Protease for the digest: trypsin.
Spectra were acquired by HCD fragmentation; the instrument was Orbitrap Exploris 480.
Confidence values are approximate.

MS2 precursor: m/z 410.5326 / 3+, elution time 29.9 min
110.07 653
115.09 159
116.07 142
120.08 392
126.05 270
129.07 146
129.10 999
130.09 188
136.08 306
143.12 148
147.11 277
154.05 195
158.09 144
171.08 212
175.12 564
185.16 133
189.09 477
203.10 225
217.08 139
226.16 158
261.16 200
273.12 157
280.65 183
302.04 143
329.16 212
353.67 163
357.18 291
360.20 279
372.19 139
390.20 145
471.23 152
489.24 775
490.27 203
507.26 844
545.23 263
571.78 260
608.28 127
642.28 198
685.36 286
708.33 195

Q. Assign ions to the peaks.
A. y1 at 175.12 | y3 at 360.20 | y4 at 489.24 | y6 at 685.36 | y9++ at 507.26 | y10++ at 571.78 | b2 at 217.08 | b5 at 545.23 | b5++ at 273.12 | b6 at 642.28 | y1-NH3 at 158.09 | y4-H2O at 471.23 | a2 at 189.09 | internal-GRD at 329.16

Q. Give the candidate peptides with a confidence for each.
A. SEGRDPVENAR, near certain